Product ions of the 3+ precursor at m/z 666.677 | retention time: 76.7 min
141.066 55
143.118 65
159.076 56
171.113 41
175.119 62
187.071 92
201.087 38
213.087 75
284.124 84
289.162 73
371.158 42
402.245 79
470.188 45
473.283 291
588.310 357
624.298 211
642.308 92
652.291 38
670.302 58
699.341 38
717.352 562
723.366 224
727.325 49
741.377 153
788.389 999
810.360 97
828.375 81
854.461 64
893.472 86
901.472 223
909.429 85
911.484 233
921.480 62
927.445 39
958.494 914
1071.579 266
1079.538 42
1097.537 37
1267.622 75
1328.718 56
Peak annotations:
143.12,int(LG-CO)
159.08,a2
171.11,int(LG)
175.12,y1
187.07,b2
201.09,int(AE)
213.09,int(DP)
284.12,b3
289.16,y2
371.16,int(PDAS)
402.25,y3
470.19,b5
473.28,y4
588.31,y5
642.31,a7
652.29,b7-H2O
670.30,b7
699.34,y6-H2O
717.35,y6
727.33,b8
788.39,y7
810.36,b9-H2O
828.38,b9
901.47,y8
909.43,b10-H2O
927.45,b10
958.49,y9
1071.58,y10
1079.54,b12-H2O
1097.54,b12
1328.72,y13
Sequences that fit:
1. ADPDASLGTVLGIAEDALNR (prob. 0.99)
Mods: none
Calculated monoisotopic mass: 1997.0065 Da
Explained intensity: 81%
Termini: one end was not made by the enzyme
Order not fixed by the main ion series: A1-D2, D4-A5, S6-L7

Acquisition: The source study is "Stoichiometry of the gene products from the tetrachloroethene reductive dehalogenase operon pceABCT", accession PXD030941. The digest was prepared with trypsin. Spectrometer: Orbitrap Exploris 480.